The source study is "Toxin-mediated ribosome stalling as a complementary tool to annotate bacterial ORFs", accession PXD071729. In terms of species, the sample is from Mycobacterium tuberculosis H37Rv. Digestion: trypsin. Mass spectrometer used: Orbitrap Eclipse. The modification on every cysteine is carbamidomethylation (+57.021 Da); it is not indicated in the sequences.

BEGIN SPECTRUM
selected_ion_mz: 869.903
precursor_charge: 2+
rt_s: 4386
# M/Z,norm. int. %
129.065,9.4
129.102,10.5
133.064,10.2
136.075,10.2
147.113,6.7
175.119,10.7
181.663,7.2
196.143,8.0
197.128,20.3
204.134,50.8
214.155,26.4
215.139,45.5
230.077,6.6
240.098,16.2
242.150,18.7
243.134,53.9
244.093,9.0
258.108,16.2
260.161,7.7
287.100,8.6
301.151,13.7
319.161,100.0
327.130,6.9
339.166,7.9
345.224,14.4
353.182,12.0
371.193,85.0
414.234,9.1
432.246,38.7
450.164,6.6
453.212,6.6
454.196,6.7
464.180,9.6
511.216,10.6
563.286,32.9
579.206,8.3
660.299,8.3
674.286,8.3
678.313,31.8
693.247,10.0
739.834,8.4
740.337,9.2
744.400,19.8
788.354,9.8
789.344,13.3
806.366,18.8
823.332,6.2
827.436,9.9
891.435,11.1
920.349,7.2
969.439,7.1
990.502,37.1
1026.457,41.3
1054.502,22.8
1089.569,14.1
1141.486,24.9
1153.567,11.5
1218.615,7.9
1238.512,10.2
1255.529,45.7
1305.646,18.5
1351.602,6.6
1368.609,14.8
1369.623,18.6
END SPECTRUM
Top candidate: LEQINDGYQDMLN[+0.9840]GK (99%)
Chemical formula: C73H115N19O28S | Calculated monoisotopic mass: 1737.7880 Da | Matched intensity: 71% | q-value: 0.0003 | From protein: Alcohol dehydrogenase B (adhB, P9WQC7) | Position in protein: 348-362 | Organism: Mycobacterium tuberculosis | Observed mass: 1737.791 Da | Order not shown by the fragments: L1-E2
Assigned peaks:
319.161 y3
371.193 b3
243.134 b2
204.134 y2
1255.529 y11
215.139 a2
1026.457 y9
432.246 y4
563.286 y5
678.313 y6
214.155 internal QI-CO
1141.486 y10
806.366 y7
242.150 internal QI
1369.623 y12 iso1
240.098 internal EQ-H2O
258.108 internal EQ
1368.609 y12
301.151 y3-H2O
789.344 y7-NH3
353.182 b3-H2O
129.102 y1-H2O
136.075 Y immonium
788.354 y7-H2O
464.180 internal DGYQ
740.337 y13-H2O(2+) iso1
414.234 y4-H2O
244.093 internal QD
287.100 internal NDG
739.834 y13-H2O(2+)
660.299 y6-H2O
969.439 y8
147.113 y1
230.077 internal ND
450.164 internal NDGY